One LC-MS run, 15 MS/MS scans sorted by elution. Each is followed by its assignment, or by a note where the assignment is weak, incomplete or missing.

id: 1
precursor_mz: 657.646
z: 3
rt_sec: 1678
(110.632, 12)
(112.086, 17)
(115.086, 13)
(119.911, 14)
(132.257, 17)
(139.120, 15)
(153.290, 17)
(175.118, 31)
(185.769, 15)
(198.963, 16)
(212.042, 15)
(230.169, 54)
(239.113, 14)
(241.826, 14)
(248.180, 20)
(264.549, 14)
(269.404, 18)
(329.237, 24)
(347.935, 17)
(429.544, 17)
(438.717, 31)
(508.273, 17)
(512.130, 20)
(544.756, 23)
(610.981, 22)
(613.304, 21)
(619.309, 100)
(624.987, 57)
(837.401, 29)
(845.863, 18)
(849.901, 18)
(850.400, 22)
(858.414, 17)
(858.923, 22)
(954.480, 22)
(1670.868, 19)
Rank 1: no peptide assigned
Neutral mass: 1969.916 Da

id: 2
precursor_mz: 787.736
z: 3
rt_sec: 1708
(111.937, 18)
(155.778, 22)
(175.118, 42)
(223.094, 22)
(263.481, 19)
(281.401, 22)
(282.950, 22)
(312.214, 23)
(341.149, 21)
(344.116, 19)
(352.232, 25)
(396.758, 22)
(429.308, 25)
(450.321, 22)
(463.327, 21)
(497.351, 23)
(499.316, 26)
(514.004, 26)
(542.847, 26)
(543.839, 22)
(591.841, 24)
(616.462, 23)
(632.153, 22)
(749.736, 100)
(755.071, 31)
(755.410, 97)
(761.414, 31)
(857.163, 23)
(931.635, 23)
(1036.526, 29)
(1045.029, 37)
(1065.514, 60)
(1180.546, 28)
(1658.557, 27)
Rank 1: unassigned
Neutral mass: 2360.186 Da

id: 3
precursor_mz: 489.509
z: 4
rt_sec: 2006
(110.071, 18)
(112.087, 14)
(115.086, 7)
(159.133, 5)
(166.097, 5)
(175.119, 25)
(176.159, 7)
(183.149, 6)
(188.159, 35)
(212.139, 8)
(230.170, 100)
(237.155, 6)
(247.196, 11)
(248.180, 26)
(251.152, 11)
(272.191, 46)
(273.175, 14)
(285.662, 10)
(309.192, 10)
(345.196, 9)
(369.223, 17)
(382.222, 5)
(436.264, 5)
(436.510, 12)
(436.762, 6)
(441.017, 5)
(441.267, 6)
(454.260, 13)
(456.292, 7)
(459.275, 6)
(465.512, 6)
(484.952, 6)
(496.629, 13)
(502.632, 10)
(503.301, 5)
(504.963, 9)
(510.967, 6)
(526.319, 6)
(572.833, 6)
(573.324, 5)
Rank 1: unidentified
Neutral mass: 1954.007 Da

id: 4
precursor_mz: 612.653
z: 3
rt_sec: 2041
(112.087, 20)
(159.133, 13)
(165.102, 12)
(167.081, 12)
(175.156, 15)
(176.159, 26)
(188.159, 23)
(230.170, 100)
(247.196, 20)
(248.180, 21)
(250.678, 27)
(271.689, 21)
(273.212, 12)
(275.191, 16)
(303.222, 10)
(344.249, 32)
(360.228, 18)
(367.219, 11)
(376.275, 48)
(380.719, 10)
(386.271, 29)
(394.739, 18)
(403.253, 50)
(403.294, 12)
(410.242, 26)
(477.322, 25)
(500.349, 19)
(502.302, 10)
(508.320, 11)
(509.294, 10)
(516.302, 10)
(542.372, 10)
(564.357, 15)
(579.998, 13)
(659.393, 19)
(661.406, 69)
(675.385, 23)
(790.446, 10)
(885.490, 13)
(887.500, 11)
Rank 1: no confident match
Neutral mass: 1834.937 Da

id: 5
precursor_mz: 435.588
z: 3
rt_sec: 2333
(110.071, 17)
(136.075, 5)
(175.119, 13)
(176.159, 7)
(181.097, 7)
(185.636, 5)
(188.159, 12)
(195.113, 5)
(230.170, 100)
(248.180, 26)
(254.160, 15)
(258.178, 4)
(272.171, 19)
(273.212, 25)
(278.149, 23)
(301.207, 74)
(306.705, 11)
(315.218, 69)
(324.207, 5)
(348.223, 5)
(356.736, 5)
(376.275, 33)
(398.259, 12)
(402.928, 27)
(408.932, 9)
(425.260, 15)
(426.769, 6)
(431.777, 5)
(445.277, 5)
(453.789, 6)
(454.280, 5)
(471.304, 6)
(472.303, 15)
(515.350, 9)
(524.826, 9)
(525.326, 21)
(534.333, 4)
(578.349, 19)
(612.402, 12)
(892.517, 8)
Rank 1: [+229.1629]-APPT[+79.9663]PRK[+229.1629]
Match probability: 0.85
Lower-ranked matches: none in contention
Calculated mass: 1303.7419 Da
Neutral mass: 1303.742 Da
Marked peaks:
230.170: tag ion
301.207: b1
315.218: y3^2
376.275: y1
402.928: precursor-H3PO4^3
273.212: a1
578.349: b4-H3PO4
254.160: internal-PR
612.402: y3-NH3
398.259: b2
306.705: y3-NH3^2
515.350: y2-NH3
453.789: y6-H3PO4^2
195.113: internal-PP
356.736: y4-H3PO4^2
258.178: y2-NH3^2

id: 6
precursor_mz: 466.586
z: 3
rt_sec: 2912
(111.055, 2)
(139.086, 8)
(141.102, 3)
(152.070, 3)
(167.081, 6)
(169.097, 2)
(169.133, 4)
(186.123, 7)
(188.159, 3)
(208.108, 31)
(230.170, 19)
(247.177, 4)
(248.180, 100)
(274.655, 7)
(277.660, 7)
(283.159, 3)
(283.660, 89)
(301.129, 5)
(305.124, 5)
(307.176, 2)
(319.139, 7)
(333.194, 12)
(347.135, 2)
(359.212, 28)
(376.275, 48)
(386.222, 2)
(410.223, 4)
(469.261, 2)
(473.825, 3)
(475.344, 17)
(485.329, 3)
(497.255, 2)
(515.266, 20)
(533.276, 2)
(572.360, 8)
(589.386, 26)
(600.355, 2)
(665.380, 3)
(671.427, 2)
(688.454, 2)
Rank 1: no reliable match
Neutral mass: 1396.736 Da

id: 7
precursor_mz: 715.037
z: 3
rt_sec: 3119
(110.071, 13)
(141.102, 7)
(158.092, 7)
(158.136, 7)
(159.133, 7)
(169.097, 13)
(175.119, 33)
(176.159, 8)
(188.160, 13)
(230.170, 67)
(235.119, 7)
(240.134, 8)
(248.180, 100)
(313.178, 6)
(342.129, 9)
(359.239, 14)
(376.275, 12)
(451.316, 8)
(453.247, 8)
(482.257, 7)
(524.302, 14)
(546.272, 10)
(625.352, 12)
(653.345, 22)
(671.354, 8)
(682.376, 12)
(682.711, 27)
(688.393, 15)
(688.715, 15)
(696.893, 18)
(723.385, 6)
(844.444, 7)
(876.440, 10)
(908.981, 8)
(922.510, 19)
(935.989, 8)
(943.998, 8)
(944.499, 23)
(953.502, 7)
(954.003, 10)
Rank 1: not identified
Neutral mass: 2142.089 Da

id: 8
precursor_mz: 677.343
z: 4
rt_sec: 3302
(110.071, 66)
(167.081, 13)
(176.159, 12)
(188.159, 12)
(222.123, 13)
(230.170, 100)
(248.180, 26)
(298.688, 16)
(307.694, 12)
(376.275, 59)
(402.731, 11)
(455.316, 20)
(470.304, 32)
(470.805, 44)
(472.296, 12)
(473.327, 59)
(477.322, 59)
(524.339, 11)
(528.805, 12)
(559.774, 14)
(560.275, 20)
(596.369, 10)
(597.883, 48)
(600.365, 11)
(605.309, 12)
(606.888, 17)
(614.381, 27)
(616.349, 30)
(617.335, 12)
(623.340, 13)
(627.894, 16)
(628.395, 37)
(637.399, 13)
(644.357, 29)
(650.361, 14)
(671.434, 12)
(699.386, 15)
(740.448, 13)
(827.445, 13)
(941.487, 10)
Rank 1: unassigned
Neutral mass: 2705.343 Da

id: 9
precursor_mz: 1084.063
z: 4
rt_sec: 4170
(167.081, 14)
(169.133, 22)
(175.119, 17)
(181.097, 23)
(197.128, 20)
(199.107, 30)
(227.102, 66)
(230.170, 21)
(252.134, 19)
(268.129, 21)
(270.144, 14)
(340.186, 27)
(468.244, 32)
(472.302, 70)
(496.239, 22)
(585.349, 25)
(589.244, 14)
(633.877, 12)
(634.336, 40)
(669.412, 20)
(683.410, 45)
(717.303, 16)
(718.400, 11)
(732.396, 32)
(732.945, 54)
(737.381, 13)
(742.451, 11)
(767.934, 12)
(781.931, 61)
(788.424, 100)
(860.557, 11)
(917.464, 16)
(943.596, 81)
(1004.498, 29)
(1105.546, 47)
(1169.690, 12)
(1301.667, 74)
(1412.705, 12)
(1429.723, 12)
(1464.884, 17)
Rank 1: not identified
Neutral mass: 4332.223 Da

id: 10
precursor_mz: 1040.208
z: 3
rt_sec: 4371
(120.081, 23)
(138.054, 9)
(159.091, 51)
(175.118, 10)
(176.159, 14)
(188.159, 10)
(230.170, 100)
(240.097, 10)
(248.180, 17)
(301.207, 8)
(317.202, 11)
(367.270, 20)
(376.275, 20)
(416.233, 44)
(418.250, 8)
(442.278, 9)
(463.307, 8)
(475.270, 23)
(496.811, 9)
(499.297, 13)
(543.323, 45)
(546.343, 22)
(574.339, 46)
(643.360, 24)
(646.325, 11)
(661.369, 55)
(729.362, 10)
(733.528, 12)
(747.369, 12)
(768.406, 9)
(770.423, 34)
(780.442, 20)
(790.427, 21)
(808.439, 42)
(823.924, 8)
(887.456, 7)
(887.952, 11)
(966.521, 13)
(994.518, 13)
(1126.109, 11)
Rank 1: no reliable match
Neutral mass: 3117.602 Da

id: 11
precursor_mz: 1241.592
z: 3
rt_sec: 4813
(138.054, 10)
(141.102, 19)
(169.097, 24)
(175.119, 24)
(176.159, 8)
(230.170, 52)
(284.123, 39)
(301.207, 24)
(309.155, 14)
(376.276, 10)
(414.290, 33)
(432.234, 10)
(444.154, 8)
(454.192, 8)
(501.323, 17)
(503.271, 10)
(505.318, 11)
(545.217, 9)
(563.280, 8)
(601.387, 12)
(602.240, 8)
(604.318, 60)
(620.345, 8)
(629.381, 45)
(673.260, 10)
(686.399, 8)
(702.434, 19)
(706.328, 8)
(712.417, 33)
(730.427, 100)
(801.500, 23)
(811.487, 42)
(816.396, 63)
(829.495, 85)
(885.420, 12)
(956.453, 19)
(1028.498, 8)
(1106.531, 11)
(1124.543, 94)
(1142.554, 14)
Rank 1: unknown
Neutral mass: 3721.754 Da

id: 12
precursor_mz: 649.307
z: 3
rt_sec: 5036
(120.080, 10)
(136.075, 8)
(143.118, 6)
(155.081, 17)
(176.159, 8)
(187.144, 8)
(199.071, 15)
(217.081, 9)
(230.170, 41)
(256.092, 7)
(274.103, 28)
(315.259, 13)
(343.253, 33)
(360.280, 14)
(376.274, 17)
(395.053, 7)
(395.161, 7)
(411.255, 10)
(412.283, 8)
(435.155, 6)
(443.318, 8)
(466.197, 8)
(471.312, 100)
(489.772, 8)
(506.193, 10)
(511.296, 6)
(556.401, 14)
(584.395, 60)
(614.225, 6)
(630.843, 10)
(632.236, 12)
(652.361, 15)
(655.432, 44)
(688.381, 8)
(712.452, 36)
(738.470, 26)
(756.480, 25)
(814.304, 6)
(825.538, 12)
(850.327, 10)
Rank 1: unassigned
Neutral mass: 1944.899 Da

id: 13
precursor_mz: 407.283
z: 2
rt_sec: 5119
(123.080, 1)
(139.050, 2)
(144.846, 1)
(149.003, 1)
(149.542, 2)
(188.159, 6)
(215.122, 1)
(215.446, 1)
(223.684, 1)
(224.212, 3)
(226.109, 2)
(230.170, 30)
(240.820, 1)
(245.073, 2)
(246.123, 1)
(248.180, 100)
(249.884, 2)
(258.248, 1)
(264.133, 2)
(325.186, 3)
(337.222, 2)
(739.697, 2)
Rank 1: not identified
Neutral mass: 812.551 Da

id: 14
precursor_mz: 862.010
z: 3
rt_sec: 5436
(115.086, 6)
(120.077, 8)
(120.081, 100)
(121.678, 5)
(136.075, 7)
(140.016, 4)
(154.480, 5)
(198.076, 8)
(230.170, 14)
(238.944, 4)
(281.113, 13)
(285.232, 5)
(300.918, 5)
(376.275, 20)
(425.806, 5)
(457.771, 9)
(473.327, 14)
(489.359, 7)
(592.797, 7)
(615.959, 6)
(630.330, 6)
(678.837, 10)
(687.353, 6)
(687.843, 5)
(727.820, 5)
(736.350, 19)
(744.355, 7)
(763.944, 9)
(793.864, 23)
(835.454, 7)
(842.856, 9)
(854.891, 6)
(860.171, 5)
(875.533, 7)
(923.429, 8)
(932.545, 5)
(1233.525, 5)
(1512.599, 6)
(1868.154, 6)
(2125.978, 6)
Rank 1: no reliable match
Neutral mass: 2583.008 Da

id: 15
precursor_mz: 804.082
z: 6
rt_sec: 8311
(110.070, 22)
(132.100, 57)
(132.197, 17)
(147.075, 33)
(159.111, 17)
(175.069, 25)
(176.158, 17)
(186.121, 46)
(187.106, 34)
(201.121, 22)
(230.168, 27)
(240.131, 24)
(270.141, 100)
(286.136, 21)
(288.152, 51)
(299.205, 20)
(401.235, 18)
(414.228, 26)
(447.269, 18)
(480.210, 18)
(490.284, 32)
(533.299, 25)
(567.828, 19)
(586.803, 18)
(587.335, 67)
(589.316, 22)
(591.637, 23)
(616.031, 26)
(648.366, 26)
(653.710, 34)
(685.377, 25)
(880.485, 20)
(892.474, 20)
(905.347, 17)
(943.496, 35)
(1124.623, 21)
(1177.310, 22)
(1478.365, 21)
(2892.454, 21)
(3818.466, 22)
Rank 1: no reliable match
Neutral mass: 4818.448 Da

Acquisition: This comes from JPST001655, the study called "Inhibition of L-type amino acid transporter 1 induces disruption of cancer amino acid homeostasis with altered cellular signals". Organism of origin: Homo sapiens. Conditions of this sample: material: biliary tract cancer cells; strain: KKU-213; time: 30 min; extract: Fe(III)-IMAC phosphopeptide enrichment. The peptides result from digestion with trypsin. Recorded on Q Exactive.